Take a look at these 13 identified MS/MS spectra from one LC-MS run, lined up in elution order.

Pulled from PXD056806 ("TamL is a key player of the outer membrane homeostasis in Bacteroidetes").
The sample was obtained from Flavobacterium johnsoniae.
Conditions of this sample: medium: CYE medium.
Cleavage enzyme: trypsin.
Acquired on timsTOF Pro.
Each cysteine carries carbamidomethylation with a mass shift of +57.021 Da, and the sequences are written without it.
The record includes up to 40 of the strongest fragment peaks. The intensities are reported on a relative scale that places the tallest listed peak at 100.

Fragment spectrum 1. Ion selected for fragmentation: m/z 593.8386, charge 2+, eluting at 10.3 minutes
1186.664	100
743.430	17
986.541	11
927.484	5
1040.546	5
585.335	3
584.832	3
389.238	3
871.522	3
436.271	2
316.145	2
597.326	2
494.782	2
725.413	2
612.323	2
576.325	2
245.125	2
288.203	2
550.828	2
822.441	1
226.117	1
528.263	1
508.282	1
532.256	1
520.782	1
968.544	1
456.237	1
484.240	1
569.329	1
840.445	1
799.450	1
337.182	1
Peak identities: 389.24 -> y3, 743.43 -> y6, 871.52 -> y7, 436.27 -> y7(2+), 986.54 -> y8, 316.15 -> b3, 927.48 -> b8, 1040.55 -> b9, 520.78 -> b9(2+), 725.41 -> y6-18, 968.54 -> y8-18, 584.83 -> parent-18(2+), 585.34 -> parent-17(2+), 1186.66 -> parent, 484.24 -> int. PKEE, 597.33 -> int. PKEEL
Putative IDs:
#1 SIDKPKEELK, confident
Mods: none | From protein: Beta-glucosidase (SAMN05444388_104193, A0A1M5MJ24) | Order not fixed by the main ion series: S1-I2, P5-E7

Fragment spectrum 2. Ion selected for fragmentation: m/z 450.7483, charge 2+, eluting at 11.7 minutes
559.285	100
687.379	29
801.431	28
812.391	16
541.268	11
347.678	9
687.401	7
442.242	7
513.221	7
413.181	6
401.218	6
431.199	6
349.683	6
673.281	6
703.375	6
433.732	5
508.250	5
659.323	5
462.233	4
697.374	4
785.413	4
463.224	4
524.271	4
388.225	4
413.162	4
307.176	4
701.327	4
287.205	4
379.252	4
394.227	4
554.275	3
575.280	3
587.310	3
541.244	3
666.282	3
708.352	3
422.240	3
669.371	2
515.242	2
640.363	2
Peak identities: 462.23 -> y3, 559.29 -> y4, 687.38 -> y5, 801.43 -> y6, 401.22 -> y6(2+), 541.27 -> y4-18, 669.37 -> y5-18, 422.24 -> b4-17, 442.24 -> parent-17(2+), 413.18 -> int. PWE
Putative IDs:
#1 VNKPWEK, confident
Mods: none | Order not fixed by the main ion series: W5-K7

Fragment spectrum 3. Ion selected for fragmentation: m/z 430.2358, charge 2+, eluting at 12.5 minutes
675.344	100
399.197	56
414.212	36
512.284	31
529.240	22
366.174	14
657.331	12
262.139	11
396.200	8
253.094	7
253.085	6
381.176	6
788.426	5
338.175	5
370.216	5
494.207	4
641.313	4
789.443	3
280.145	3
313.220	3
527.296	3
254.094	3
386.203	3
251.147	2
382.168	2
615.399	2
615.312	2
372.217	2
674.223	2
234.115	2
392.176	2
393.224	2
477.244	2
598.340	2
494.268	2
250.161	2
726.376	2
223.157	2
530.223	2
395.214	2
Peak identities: 262.14 -> y2, 399.20 -> y3, 512.28 -> y4, 675.34 -> y5, 338.18 -> y5(2+), 788.43 -> y6, 598.34 -> b5, 382.17 -> y3-17, 494.27 -> y4-18, 657.33 -> y5-18, 386.20 -> y6-17(2+), 253.09 -> int. HD, 366.17 -> int. LHD, 414.21 -> int. YLH, 527.30 -> int. IYLH, 529.24 -> int. YLHD
Putative IDs:
#1 AIYLHDK, confident
Mods: none | From protein: T9SS type A sorting domain-containing protein (Fjoh_3108, A5FF99) | Order not fixed by the main ion series: D6-K7

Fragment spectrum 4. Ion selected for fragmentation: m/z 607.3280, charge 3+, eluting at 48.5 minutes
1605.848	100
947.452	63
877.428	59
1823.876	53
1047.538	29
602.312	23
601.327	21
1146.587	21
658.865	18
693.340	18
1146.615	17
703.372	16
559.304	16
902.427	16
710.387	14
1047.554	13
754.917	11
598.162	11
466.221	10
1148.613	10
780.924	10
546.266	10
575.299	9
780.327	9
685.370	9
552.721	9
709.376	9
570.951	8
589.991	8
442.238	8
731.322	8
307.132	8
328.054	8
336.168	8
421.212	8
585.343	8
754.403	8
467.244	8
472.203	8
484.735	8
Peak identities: 1047.54 -> y9, 1146.62 -> y10, 658.87 -> y12(2+), 709.38 -> y13(2+), 1605.85 -> y15, 575.30 -> b6, 601.33 -> parent-18(3+)
Putative IDs:
#1 TITSTAVVDSESNVLKR, probable
Mods: none | From protein: Outer membrane receptor proteins, mostly Fe transport (SAMN05444388_103225, A0A1M5KUY8) | Order not fixed by the main ion series: T1-I2, T3-S4, D9-R17

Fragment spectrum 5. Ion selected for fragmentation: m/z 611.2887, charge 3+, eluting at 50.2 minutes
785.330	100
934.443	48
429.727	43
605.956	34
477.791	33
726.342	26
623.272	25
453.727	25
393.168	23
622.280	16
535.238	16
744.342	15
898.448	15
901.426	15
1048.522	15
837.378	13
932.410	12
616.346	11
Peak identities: 535.24 -> y5, 785.33 -> y7, 393.17 -> y7(2+), 934.44 -> b9
Putative IDs:
#1 KGEMQFGGVIYSDSADK, probable
Mods: none | Order not fixed by the main ion series: K1-V9, Y11-S12, D13-K17

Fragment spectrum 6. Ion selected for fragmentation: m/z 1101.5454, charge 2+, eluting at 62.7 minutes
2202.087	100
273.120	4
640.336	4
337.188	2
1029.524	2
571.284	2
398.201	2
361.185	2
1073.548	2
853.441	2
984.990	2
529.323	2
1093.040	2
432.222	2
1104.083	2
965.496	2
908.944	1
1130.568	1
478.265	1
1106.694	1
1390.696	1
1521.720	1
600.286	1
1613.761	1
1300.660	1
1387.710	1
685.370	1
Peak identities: 640.34 -> y5, 853.44 -> y7, 1130.57 -> y9, 1300.66 -> y11, 1387.71 -> y12, 908.94 -> y16(2+), 965.50 -> y17(2+), 1029.52 -> y18(2+), 273.12 -> b3, 984.99 -> b18(2+), 1093.04 -> parent-17(2+), 2202.09 -> parent
Putative IDs:
#1 GSQIGLQMSGIYNNVYKDSK, probable
Mods: none | From protein: CarboxypepD_reg-like domain-containing protein (SAMN05444388_102348, A0A1M5J1J0) | Order not fixed by the main ion series: G1-S2, G5-M8, G10-I11, Y12-N13, N14-V15, Y16-D18, S19-K20

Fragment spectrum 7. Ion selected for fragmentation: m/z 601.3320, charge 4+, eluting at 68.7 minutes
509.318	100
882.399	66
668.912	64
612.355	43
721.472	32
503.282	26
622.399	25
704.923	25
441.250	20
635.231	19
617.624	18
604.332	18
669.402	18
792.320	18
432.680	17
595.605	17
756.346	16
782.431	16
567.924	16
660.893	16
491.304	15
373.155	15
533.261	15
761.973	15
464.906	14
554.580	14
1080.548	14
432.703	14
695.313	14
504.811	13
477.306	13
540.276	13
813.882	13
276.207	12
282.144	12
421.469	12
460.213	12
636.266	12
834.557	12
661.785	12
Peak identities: 509.32 -> y4, 622.40 -> y5, 721.47 -> y6, 834.56 -> y7, 504.81 -> y9(2+), 612.36 -> y11(2+), 668.91 -> y12(2+), 882.40 -> b7, 491.30 -> y4-18, 636.27 -> b5-17, 432.70 -> b7-18(2+)
Putative IDs:
#1 KFDFDTQIALTNSSIVIPHKK, probable
Mods: none | From protein: Cytochrome C oxidase Cbb3 (SAMN05444388_105285, A0A1M5P9R0) | Order not fixed by the main ion series: K1-Q7, I8-A9, T11-N12, P18-K21

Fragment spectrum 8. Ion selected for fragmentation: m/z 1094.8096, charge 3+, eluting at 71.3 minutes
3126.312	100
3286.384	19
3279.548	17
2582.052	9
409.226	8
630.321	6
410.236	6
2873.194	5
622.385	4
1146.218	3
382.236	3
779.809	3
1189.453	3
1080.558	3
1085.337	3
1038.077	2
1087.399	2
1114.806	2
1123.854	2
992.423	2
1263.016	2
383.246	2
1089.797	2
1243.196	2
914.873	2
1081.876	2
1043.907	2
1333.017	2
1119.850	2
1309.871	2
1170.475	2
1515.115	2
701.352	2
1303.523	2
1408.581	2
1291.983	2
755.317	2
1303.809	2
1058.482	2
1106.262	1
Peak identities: 409.23 -> y3, 1080.56 -> y9, 1263.02 -> y21(2+), 2582.05 -> y22, 1408.58 -> y24(2+), 2873.19 -> y25, 1515.12 -> y27(2+), 3126.31 -> y28, 410.24 -> b5, 630.32 -> b7, 701.35 -> b8, 1058.48 -> b12
Putative IDs:
#1 GVPGVGYAGADNGWYDMNCMSSDEQVIPHR, probable
Mods: only the fixed ones | From protein: Starch-binding associating with outer membrane (SAMN05444388_101739, A0A1M5H851) | Order not fixed by the main ion series: G1-V2, G4-V5, A10-N12, G13-S21, S22-I27, P28-R30

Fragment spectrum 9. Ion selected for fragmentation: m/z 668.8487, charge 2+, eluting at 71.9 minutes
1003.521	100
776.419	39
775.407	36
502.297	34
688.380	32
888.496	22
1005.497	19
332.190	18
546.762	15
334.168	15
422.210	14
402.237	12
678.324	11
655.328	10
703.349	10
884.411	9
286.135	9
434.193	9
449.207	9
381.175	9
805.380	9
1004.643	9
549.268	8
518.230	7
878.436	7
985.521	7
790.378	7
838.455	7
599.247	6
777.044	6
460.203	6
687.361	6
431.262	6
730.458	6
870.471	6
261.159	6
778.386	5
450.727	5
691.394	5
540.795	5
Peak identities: 332.19 -> y3, 431.26 -> y4, 502.30 -> y5, 688.38 -> y6, 775.41 -> y7, 888.50 -> y8, 1003.52 -> y9, 449.21 -> b4, 1005.50 -> b9, 870.47 -> y8-18, 985.52 -> y9-18
Putative IDs:
#1 GYIDISWAVNAK, confident
Mods: none | From protein: Type IV secretion system putative lipoprotein virB7 (SAMN05444388_10113, A0A1M5FMN5) | Order not fixed by the main ion series: G1-I3, N10-K12

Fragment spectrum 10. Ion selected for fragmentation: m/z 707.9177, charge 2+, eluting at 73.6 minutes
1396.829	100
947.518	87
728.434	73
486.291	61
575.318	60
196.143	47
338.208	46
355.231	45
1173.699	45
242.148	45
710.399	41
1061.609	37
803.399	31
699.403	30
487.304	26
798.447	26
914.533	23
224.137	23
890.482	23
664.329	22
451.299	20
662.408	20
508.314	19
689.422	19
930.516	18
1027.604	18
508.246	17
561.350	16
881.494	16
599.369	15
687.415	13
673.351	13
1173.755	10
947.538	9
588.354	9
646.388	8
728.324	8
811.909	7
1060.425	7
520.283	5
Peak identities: 486.29 -> y4, 599.37 -> y5, 890.48 -> y7, 947.52 -> y8, 1173.70 -> y10, 242.15 -> b2, 355.23 -> b3, 710.40 -> y6-17, 224.14 -> b2-18, 338.21 -> b3-17, 451.30 -> b4-17, 508.31 -> b5-17, 798.45 -> b7-18, 699.40 -> parent-17(2+)
Putative IDs:
#1 QIILGYQLPIEK, confident
Mods: none | From protein: TonB-linked outer membrane protein, SusC/RagA family (SAMN05444388_109154, A0A1M5S7W4) | Order not fixed by the main ion series: Q1-I2, Y6-Q7, P9-K12

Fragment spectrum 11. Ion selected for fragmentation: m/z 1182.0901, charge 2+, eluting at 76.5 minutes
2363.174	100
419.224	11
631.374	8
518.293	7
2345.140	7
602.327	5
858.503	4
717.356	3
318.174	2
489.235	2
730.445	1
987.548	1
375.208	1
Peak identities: 318.17 -> y3, 419.22 -> y4, 518.29 -> y5, 631.37 -> y6, 730.45 -> y7, 858.50 -> y8, 987.55 -> y9, 602.33 -> b5, 717.36 -> b6, 2363.17 -> parent
Putative IDs:
#1 INFNIDSDSQELEQVIVTGNK, confident
Mods: none | From protein: Outer membrane receptor proteins, mostly Fe transport (SAMN05444388_103133, A0A1M5KNR4) | Order not fixed by the main ion series: I1-I5, S7-L12, G19-K21

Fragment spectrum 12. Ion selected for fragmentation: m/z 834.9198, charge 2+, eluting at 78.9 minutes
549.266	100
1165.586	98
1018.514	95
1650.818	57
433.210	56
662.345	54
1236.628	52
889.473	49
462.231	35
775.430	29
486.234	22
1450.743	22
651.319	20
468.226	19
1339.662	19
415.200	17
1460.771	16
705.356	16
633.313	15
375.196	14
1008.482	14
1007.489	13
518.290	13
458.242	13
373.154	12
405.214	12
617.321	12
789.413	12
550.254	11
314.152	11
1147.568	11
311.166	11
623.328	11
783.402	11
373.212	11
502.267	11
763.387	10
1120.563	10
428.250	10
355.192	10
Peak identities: 375.20 -> y3, 462.23 -> y4, 549.27 -> y5, 662.35 -> y6, 775.43 -> y7, 889.47 -> y8, 1018.51 -> y9, 1165.59 -> y10, 1236.63 -> y11, 1450.74 -> y13, 433.21 -> b4, 651.32 -> b6, 1007.49 -> b9, 1120.56 -> b10, 1147.57 -> y10-18, 314.15 -> b3-18, 415.20 -> b4-18, 486.23 -> b5-18, 633.31 -> b6-18, 405.21 -> a4, 428.25 -> int. NLIS
Putative IDs:
#1 MSITAFENLISSAER, confident
Mods: none | From protein: Magnesium chelatase subunit I (SAMN05444388_10792, A0A1M5QNE8) | Order not fixed by the main ion series: M1-S2, I3-T4, A13-R15

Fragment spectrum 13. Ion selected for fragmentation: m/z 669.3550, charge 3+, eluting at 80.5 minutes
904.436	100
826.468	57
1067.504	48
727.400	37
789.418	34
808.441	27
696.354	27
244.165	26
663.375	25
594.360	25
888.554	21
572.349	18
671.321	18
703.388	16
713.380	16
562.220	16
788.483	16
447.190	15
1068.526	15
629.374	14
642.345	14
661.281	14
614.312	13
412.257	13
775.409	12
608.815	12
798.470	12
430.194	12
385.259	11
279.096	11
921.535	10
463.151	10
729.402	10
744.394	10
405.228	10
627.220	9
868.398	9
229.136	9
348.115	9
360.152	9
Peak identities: 244.17 -> y2, 789.42 -> y7, 904.44 -> y8, 1067.50 -> y9, 412.26 -> b4, 727.40 -> b7, 826.47 -> b8, 594.36 -> b6-18, 921.54 -> b9-18, 798.47 -> a8, 279.10 -> int. YD, 430.19 -> int. NSID, 447.19 -> int. SMEV, 463.15 -> int. DSME
Putative IDs:
#1 IALNSIDVLYDSMEVVPK, probable
Mods: none | From protein: Membrane fusion protein, multidrug efflux system (SAMN05444388_104358, A0A1M5MYU6) | Order not fixed by the main ion series: I1-N4, S5-D7, S12-V16, P17-K18